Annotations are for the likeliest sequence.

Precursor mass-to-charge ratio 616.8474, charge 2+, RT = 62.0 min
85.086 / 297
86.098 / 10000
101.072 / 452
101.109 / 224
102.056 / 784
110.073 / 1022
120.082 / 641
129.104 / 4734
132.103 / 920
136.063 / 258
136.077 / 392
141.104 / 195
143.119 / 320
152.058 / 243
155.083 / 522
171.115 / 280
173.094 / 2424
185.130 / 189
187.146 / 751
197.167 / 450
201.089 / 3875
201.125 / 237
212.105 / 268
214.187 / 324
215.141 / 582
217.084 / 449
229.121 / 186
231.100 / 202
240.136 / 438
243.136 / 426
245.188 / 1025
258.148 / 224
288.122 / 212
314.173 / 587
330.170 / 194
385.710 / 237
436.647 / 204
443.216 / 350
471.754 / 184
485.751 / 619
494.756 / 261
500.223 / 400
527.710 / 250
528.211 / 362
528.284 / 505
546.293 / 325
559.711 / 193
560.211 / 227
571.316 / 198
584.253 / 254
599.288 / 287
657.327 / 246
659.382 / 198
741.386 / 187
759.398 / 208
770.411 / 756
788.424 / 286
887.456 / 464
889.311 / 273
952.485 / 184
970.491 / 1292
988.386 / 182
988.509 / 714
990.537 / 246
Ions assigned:
- 86.10: imm(L/I)
- 201.09: b2
- 173.09: a2
- 970.49: b9-H2O
- 245.19: y2
- 132.10: y1
- 102.06: imm(E)
- 187.15: int(TI-CO)
- 988.51: b9
- 485.75: b9-H2O^2
- 314.17: b3
- 215.14: int(TI)
- 887.46: b8
- 101.07: imm(Q)
- 240.14: int(EK-H2O)
- 243.14: int(EL)
- 443.22: b4
- 494.76: b9^2
- 101.11: imm(K)
- 258.15: int(EK)
- 759.40: b7
- 571.32: b5
- 741.39: b7-H2O
Leading candidate: AELEKSTQTIL (confidence 0.99)
Modified residues: none
Theoretical neutral mass: 1231.6660 Da
Share of listed intensity explained: 61%
From protein: Genetic suppressor element 1 (GSE1, Q14687)
Protein positions: 676-686
Neutral mass: 1231.680 Da
Order not fixed by the main ion series: A1-E2, S6-T7

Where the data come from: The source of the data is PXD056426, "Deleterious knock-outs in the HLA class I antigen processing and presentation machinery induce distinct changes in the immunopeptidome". Sample origin: Homo sapiens. The peptides were measured without protease digestion. Instrument: Q Exactive HF (fragmentation by HCD).